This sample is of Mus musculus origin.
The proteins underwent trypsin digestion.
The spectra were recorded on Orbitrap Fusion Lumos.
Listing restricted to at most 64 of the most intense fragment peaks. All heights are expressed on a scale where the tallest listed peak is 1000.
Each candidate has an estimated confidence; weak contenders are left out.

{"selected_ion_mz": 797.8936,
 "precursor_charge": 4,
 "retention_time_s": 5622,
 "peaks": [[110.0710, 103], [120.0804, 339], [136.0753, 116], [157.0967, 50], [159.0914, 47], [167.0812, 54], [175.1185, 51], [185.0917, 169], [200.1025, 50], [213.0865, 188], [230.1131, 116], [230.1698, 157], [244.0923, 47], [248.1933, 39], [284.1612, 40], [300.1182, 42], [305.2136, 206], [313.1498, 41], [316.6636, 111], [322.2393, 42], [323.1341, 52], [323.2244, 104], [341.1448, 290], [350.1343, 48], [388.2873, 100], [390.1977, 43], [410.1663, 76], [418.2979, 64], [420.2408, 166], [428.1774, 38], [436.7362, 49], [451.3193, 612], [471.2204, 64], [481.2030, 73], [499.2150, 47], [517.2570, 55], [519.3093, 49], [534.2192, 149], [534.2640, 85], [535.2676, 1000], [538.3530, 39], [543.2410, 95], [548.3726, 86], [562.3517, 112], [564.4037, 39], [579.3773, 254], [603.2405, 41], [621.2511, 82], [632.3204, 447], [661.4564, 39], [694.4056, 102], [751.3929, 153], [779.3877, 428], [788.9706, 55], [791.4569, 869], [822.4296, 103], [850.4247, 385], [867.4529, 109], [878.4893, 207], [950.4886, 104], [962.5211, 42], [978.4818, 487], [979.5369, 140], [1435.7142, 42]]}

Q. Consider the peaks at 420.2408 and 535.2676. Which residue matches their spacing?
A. Here the gap is 115.0268, a match for aspartate (D) with its residue mass of 115.0269.

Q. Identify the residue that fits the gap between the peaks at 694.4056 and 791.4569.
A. They sit 97.0513 apart, and that matches proline (P) (residue mass 97.0528).

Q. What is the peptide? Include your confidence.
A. [TMTpro]-DDPFAQPDQSAPSSFDSLTSPDQK[TMTpro] (firm, 99%)

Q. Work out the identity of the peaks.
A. b2+ at 535.27; y4+ at 791.46; y1+ at 451.32; b6+ at 978.48; b3+ at 632.32; b4+ at 779.39; b5+ at 850.42; F immonium at 120.08; internal QPD at 341.14; y2+ at 579.38; y5+ at 878.49; tag ion at 305.21; internal DP at 213.09; internal PS at 185.09; b1+ at 420.24; a4+ at 751.39; internal PSSFD at 534.22; y6+ at 979.54; y2-NH3+ at 562.35; a6+ at 950.49; a5+ at 822.43; y3+ at 694.41; internal PSSFDS at 621.25; b2-H2O+ at 517.26; internal PS-H2O at 167.08; internal AQ at 200.10; internal PS-CO at 157.10; internal SFD at 350.13; internal DQ at 244.09; internal PDQSA at 499.22; internal SPD at 300.12; internal PDQS at 428.18

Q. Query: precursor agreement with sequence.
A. The calculated value is m/z 797.8933, and the resulting error is +0.3 ppm.

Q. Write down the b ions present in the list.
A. b1, b2, b3, b4, b5 and b6.

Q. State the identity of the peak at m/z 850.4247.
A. The ion at m/z 850.4247 is b5+, corresponding to the first 5 residues (DDPFA), charge 1+.

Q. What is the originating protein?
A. Disabled homolog 2 (Dab2, P98078), residues 297 to 320.